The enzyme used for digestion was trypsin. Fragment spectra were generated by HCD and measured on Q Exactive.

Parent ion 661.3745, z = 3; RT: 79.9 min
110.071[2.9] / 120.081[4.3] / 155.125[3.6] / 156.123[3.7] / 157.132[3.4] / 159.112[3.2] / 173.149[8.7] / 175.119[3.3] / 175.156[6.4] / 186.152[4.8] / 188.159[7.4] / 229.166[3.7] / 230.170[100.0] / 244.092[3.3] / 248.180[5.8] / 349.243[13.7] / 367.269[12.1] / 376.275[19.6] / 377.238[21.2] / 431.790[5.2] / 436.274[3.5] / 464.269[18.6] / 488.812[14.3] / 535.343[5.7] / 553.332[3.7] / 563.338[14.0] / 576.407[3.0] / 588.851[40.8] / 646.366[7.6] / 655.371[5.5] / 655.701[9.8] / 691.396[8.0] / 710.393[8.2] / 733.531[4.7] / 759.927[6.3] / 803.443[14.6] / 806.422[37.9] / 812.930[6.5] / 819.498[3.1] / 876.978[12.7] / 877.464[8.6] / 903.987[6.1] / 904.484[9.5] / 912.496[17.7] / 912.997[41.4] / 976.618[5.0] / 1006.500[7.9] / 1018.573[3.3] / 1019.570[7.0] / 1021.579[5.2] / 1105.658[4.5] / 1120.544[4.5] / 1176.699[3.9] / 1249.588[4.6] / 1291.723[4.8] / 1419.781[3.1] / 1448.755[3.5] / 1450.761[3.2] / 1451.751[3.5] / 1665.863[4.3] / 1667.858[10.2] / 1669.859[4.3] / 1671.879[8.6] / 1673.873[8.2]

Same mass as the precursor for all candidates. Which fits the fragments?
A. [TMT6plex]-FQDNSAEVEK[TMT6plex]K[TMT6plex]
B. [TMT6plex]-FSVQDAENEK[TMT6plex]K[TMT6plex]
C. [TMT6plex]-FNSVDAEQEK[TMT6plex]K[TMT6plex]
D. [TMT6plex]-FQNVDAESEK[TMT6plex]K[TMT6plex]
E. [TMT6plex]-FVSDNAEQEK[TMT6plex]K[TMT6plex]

The answer is B.

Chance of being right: 99%
Assigned peaks: 120.081 -> immonium F; 230.170 -> intact tag; 244.092 -> internal QD; 349.243 -> a1; 367.269 -> y2++; 376.275 -> y1; 377.238 -> b1; 431.790 -> y3++; 436.274 -> a2; 464.269 -> b2; 488.812 -> y4++; 535.343 -> a3; 553.332 -> y5++; 563.338 -> b3; 588.851 -> y6++; 646.366 -> y7++; 655.371 -> precursor-H2O+++; 655.701 -> precursor-NH3+++; 691.396 -> b4; 710.393 -> y8++; 733.531 -> y2; 759.927 -> y9++; 803.443 -> y10++; 806.422 -> b5; 877.464 -> b6; 976.618 -> y4; 1006.500 -> b7; 1105.658 -> y5; 1120.544 -> b8; 1176.699 -> y6; 1249.588 -> b9; 1291.723 -> y7; 1419.781 -> y8